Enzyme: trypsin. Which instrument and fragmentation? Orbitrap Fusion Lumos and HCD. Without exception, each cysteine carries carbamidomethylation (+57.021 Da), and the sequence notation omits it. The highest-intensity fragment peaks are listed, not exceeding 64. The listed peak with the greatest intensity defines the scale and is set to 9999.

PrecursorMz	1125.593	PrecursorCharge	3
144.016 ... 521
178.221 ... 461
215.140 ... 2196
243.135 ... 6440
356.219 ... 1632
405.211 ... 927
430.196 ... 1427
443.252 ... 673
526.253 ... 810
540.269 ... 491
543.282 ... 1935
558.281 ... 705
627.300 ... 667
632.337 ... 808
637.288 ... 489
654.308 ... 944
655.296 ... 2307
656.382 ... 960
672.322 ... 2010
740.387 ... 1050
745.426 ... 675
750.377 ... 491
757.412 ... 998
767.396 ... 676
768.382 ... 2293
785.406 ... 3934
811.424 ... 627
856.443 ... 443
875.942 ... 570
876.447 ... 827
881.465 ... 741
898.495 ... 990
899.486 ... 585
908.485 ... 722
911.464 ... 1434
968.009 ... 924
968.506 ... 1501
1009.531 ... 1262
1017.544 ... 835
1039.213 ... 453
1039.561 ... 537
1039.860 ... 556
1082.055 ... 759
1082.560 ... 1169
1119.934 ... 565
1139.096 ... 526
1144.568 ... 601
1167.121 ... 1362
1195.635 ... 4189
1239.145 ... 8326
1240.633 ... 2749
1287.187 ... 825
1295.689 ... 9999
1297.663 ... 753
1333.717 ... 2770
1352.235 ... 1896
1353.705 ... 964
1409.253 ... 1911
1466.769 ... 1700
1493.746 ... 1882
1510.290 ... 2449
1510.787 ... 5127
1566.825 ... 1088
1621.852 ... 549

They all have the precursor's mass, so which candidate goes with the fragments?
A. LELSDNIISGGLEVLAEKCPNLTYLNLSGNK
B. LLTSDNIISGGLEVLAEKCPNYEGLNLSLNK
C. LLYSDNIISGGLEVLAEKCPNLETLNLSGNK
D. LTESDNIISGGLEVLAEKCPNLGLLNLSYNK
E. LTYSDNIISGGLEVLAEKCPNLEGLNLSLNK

Candidate A.

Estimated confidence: near certain, 99%
Peak annotations:
215.14	a2
243.14	b2
356.22	b3
405.21	y4
430.20	internal-LSDN
443.25	b4
540.27	b5-H2O
558.28	b5
632.34	y6
654.31	b6-H2O
655.30	b6-NH3
672.32	b6
745.43	y7
757.41	a7
767.40	b7-H2O
768.38	b7-NH3
785.41	b7
811.42	y14^2
875.94	y15^2
876.45	y15^2+i
881.47	b8-NH3
898.50	b8
908.49	y8
911.46	y16^2
968.01	y17^2
968.51	b9-NH3
1009.53	y9
1017.54	y18^2
1082.06	y19^2
1082.56	y19^2+i
1119.93	precursor-NH3^3
1167.12	y21^2
1195.64	y22^2
1239.15	y23^2
1287.19	y24-NH3^2
1295.69	y24^2
1333.72	y12
1352.24	y25^2
1409.25	y26^2
1466.77	y27^2
1493.75	y13
1510.29	y28^2
1510.79	y28^2+i
1566.83	y29^2
1621.85	y14